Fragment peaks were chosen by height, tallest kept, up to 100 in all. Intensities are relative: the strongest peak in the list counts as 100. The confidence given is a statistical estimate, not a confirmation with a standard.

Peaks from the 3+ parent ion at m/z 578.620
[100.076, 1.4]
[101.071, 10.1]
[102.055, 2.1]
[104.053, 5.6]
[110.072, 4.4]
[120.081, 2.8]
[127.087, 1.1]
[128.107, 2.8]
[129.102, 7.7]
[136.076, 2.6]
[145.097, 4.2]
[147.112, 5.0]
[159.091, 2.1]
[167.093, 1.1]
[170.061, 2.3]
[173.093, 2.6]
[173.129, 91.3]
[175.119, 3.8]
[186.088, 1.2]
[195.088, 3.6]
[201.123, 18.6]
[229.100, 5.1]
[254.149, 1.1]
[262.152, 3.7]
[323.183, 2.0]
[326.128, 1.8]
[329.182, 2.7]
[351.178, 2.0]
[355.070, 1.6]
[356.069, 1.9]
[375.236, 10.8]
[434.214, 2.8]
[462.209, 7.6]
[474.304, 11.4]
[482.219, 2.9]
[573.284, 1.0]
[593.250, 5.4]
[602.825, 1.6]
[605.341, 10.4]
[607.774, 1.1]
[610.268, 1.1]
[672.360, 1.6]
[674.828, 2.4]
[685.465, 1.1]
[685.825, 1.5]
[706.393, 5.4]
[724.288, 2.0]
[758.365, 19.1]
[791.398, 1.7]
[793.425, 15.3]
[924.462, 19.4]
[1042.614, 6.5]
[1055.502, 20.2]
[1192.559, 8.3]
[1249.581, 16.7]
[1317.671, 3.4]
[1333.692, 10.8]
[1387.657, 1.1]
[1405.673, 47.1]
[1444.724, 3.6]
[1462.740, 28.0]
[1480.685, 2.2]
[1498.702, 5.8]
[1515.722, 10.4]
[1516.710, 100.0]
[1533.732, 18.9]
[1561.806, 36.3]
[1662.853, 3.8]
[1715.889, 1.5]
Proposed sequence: SIQGVGHMMSTMVLSR
Estimated probability: 0.99
Mods: none
Share of listed intensity explained: 73%
Cleavages seen: 14 of 15
Protein's organism: Homo sapiens
Measured neutral mass: 1732.838 Da
Order not fixed by the main ion series: S1-I2
Identified fragments: 175.119 [y1 +R], 262.152 [y2 +S], 375.236 [y3 +L], 474.304 [y4 +V], 605.341 [y5 +M], 706.393 [y6 +T], 793.425 [y7 +S], 924.462 [y8 +M], 1055.502 [y9 +M], 1192.559 [y10 +H], 1249.581 [y11 +G], 674.828 [y12²⁺ +V], 1405.673 [y13 +G], 1533.732 [y14 +Q], 201.123 [b2 +SI], 329.182 [b3 +Q], 1387.657 [y13-H2O], 1515.722 [y14-H2O], 1516.710 [y14-NH3], 758.365 [y14-H2O²⁺], 462.209 [b9-H2O²⁺], 173.129 [a2], 167.093 [int(GH-CO)], 186.088 [int(QG)], 195.088 [int(GH)], 326.128 [int(GHM)], 351.178 [int(GVGH)], 101.071 [Q immonium], 104.053 [M immonium], 110.072 [H immonium]

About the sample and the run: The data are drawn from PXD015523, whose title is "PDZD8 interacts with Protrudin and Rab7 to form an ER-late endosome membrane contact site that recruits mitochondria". The sample is from Homo sapiens. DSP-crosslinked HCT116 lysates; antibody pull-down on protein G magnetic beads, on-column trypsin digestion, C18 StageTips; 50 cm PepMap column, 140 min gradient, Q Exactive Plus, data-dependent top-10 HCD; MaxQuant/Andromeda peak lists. Experimental condition: strain: HCT116; material: cells; treatment: DSP crosslinking; extract: immunoprecipitation, on-bead tryptic digest. The enzyme used for digestion was trypsin. The measurements were made on Q Exactive Plus. Where isotope peaks gave a fragment's charge, it was converted to its singly charged m/z.